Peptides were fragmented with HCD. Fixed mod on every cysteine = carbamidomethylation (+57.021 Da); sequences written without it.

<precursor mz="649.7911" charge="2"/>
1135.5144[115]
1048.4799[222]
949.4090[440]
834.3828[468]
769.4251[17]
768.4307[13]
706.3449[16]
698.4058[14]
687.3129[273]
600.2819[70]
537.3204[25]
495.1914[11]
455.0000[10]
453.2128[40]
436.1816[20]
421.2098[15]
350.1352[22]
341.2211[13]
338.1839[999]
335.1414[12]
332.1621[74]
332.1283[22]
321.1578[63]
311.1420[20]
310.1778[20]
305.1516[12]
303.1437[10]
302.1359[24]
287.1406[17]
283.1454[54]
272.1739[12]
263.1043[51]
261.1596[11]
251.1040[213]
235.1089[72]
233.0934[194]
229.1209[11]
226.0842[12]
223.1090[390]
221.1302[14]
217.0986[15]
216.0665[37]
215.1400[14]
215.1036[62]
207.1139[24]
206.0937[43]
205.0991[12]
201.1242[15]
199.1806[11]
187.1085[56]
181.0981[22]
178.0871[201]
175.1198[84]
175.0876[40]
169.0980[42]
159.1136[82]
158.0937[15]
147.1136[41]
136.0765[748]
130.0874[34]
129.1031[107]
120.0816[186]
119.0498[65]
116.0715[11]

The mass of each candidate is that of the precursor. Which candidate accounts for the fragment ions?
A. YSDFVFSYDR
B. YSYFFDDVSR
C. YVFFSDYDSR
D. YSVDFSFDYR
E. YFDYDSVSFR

D, peptide YSVDFSFDYR.

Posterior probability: 99%
Fragment assignments: {"120.0816": "imm F", "136.0765": "imm Y", "158.0937": "y1-NH3", "159.1136": "int. SV-CO", "169.0980": "int. SV-H2O", "175.1198": "y1", "187.1085": "int. SV", "207.1139": "int. FS-CO", "215.1036": "int. VD", "217.0986": "int. FS-H2O", "223.1090": "a2", "233.0934": "b2-H2O", "235.1089": "int. FS", "251.1040": "b2", "263.1043": "int. DF", "302.1359": "int. SVD", "321.1578": "y2-NH3", "332.1283": "int. DFS-H2O", "332.1621": "b3-H2O", "338.1839": "y2", "350.1352": "int. DFS", "436.1816": "y3-NH3", "453.2128": "y3", "600.2819": "y4", "687.3129": "y5", "834.3828": "y6", "949.4090": "y7", "1048.4799": "y8", "1135.5144": "y9"}